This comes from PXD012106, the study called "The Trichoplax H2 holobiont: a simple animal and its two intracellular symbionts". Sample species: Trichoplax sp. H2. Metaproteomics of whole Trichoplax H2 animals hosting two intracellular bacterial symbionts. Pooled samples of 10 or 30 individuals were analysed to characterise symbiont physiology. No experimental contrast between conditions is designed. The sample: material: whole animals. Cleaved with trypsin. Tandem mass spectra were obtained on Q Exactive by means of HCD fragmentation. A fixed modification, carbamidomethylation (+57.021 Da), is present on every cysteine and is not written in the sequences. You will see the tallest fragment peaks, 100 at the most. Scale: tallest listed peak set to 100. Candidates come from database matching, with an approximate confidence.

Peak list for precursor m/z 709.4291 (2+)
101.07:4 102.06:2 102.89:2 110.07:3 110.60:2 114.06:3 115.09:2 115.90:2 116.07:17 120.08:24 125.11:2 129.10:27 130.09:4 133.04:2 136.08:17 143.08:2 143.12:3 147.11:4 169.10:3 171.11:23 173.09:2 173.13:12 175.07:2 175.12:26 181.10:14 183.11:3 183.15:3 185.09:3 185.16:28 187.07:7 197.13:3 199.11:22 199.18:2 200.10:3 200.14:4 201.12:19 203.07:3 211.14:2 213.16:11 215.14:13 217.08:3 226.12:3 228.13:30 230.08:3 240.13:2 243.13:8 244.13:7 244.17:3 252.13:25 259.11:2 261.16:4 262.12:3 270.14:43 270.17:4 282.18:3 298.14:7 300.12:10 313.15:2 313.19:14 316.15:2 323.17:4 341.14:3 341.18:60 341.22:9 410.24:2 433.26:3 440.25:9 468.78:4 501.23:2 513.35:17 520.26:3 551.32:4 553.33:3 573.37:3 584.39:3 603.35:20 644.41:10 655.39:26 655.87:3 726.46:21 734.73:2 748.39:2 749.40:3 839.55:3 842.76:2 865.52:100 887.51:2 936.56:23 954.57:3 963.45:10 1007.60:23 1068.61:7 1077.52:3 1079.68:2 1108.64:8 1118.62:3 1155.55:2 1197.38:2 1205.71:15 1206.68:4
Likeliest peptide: VIPTAAPLPALAQR (99%)
Elemental formula: C65H112N18O17
Monoisotopic mass: 1416.8453 Da
Share of listed intensity explained: 49%
Protein: Cytosol aminopeptidase domain-containing protein (TRIADDRAFT_64124, B3S3I0)
Location: 467-480
Neutral mass: 1416.844 Da
Residues the ladder does not order: V1-I2, P7-L8, P9-Q13
Annotated peaks:
101.07 imm. Q
175.12 y1
185.16 a2
213.16 b2
226.12 int(TAA-H2O)
240.13 int(AAP)
244.13 int(TAA)
252.13 int(PTA-H2O)
270.14 int(PTA)
282.18 int(APL)
313.19 int(LAQ)
341.18 int(PTAA)
433.26 y8^2
468.78 y9^2
551.32 int(PTAAPL)
553.33 b6
603.35 y12^2
655.39 y6
865.52 y8
936.56 y9
1007.60 y10
1108.64 y11
1205.71 y12